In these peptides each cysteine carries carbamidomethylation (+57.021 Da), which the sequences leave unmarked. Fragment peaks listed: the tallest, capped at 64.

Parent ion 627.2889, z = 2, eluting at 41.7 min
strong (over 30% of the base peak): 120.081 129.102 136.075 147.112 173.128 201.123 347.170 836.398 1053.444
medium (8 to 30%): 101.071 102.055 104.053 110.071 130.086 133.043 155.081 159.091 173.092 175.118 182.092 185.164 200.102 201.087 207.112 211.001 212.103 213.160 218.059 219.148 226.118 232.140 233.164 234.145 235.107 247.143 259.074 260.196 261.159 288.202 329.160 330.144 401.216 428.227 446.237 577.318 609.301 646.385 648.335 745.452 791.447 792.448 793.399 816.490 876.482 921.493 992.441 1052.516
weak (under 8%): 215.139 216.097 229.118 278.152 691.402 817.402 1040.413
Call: SLGCGMCVEIK
Confidence: 99%
Could also be: none close
Elemental formula: C50H88N14O17S3
Monoisotopic mass: 1252.5614 Da
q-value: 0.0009
Protein match: Uncharacterized protein LOC116306284 isoform X1 (LOC116306284, A0A6P8IXN3)
Measured neutral mass: 1252.563 Da
Residues whose order the peaks leave open: S1-L2, G3-C4, G5-M6, C7-E9
Peak labels: 102.055 imm E, 104.053 imm M, 129.102 y1-H2O, 130.086 y1-NH3, 133.043 imm C(cam), 147.112 y1, 173.128 a2, 201.123 b2, 260.196 y2, 648.335 y5, 836.398 y7, 1053.444 y9

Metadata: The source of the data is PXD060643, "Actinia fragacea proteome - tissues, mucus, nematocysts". Sampled organism(s): Actinia fragacea. Experimental condition: material: nematocysts; extract: SDT buffer protein extract, trypsin digest. The proteins had been digested by trypsin. The mass spectrometer used for acquisition was Q Exactive HF.